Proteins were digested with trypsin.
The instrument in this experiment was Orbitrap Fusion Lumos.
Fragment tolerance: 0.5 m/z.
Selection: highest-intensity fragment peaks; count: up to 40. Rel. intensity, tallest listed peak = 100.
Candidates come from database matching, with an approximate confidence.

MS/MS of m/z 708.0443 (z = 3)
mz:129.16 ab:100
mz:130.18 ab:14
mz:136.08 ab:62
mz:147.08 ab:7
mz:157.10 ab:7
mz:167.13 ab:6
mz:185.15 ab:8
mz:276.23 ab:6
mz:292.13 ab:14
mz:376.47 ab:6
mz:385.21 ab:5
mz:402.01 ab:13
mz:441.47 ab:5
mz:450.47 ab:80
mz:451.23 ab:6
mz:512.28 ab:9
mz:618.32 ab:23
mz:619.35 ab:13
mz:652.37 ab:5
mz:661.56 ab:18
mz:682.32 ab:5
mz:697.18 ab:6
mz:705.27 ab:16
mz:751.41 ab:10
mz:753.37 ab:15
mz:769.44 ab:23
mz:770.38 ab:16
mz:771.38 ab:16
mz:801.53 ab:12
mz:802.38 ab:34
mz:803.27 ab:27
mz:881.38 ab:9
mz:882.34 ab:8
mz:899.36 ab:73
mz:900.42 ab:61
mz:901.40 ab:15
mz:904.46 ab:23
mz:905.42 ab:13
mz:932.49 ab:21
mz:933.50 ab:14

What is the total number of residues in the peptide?
Residue count: 19.

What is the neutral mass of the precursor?
Computed: 2121.111 Da. Method: (m/z − 1.00728) × 3.

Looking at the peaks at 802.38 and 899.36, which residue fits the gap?
A residue mass of 97.05, that of proline (P), matches the observed gap of 96.98.

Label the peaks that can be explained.
129.16	a(1) or y(1)-H2O
136.08	immonium Y
147.08	y(1)
276.23	y(2)
385.21	b(7)++
450.47	y(9)++
512.28	b(4)
618.32	y(6)
682.32	b(6)
705.27	y(7)
751.41	b(7)-H2O
753.37	b(13)++
769.44	b(7)
801.53	b(14)++
802.38	y(8)
881.38	y(9)-H2O
899.36	y(9)
904.46	a(8)
932.49	b(8)
933.50	b(8) M+1

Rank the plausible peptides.
RLLEGLSYYKPPSPSSAEK (high, 99%)

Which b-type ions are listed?
b4, b6, b7, b8, b13 and b14.

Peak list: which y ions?
y1, y2, y6, y7, y8 and y9.

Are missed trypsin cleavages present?
1, located after R1.

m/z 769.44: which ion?
The ion b(7) gives the peak at m/z 769.44; it corresponds to the first 7 residues (RLLEGLS), charge 1+.